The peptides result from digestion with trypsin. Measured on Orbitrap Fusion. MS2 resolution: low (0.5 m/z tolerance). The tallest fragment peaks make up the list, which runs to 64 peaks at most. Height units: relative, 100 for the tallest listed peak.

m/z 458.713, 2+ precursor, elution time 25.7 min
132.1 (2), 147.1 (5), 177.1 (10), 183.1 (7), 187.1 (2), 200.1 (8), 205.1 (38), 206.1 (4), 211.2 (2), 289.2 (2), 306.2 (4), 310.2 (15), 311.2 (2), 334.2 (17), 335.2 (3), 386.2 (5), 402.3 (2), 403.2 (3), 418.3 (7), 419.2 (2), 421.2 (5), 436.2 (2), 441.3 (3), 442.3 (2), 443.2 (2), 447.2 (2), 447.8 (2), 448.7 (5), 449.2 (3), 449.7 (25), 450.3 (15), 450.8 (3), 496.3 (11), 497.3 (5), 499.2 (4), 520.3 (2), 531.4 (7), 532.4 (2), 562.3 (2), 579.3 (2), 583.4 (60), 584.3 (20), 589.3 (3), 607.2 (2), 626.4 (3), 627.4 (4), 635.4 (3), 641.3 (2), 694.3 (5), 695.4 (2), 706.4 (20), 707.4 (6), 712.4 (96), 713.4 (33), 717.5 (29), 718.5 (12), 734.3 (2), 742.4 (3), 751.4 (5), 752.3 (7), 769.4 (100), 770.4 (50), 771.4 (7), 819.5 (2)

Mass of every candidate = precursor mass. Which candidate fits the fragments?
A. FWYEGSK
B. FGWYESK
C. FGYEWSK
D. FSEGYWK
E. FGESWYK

Answer: E (FGESWYK).

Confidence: 99%
Assigned peaks:
| m/z | ion |
|---|---|
| 147.1 | y1 |
| 310.2 | y2 |
| 496.3 | y3 |
| 583.4 | y4 |
| 712.4 | y5 |
| 769.4 | y6 |
| 205.1 | b2 |
| 334.2 | b3 |
| 421.2 | b4 |
| 607.2 | b5 |
| 694.3 | y5-H2O |
| 751.4 | y6-H2O |
| 187.1 | b2-H2O |
| 403.2 | b4-H2O |
| 589.3 | b5-H2O |
| 177.1 | a2 |
| 306.2 | a3 |
| 579.3 | a5 |
| 742.4 | a6 |
| 449.7 | p-H2O^2+ |
| 497.3 | y3 13C |
| 584.3 | y4 13C |
| 713.4 | y5 13C |